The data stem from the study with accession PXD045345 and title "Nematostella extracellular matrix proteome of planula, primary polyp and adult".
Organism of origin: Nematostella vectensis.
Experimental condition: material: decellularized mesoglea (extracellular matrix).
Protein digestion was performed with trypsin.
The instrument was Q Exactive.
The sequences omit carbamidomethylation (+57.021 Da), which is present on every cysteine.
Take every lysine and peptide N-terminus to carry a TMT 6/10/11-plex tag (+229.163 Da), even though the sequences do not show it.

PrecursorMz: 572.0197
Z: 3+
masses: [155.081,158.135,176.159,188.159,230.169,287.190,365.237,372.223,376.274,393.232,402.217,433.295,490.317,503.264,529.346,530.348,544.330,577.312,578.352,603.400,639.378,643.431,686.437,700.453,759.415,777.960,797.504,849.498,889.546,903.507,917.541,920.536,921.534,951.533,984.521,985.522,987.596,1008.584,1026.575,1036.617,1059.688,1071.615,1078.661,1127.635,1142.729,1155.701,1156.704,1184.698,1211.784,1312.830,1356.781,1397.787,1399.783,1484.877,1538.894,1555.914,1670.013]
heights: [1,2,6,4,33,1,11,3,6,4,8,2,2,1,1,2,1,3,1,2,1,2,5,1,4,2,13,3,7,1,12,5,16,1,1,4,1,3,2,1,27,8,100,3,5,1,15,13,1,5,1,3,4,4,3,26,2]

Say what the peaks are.
y1 376.274
y2 433.295
y3 530.348
y4 643.431
y5 700.453
y6 797.504
y8 1211.784
y9 1312.830
b1 287.190
b2 402.217
b3 503.264
b5 917.541
b7 1071.615
b8 1184.698
a5 889.546
a8 1156.704
whole tag 230.169

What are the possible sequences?
GDTGKPGLPGK [very high]

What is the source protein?
Uncharacterized protein (NEMVEDRAFT_v1g205488, A7S1U6), residues 172 to 182.

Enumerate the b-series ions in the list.
b1, b2, b3, b5, b7 and b8.